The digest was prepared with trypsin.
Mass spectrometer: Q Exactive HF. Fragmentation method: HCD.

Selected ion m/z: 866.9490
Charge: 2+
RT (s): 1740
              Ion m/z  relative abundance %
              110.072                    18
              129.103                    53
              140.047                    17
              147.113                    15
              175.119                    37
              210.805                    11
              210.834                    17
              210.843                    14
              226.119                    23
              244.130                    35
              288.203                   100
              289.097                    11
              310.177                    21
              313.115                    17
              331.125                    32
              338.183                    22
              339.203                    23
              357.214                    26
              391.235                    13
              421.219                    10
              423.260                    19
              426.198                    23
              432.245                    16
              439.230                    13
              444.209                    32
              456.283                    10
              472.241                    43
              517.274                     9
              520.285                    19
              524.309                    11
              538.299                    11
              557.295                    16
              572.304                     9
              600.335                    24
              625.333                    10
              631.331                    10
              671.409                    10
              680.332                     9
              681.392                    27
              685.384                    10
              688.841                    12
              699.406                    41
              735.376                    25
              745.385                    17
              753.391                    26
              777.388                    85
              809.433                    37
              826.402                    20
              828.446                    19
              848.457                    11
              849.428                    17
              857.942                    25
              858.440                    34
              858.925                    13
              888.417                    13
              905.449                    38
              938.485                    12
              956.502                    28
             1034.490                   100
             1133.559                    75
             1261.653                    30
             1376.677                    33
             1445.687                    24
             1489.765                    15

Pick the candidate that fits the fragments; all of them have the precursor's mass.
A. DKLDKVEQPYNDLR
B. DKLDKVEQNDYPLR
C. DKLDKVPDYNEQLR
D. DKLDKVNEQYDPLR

Choice A (DKLDKVEQPYNDLR).

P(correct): 99%
Annotation: 175.119 = y1+; 226.119 = b2-H2O+; 244.130 = b2+; 288.203 = y2+; 339.203 = b3-H2O+; 357.214 = b3+; 456.283 = int(LDKV); 472.241 = b4+; 517.274 = y4+; 600.335 = b5+; 631.331 = y10++; 671.409 = a6+; 680.332 = y5+; 681.392 = b6-H2O+; 688.841 = y11++; 699.406 = b6+; 745.385 = y12++; 777.388 = y6+; 809.433 = y13++; 828.446 = b7+; 857.942 = precursor-H2O++; 858.440 = precursor-NH3++; 888.417 = y7-NH3+; 905.449 = y7+; 956.502 = b8+; 1034.490 = y8+; 1133.559 = y9+; 1261.653 = y10+; 1376.677 = y11+; 1445.687 = b12+; 1489.765 = y12+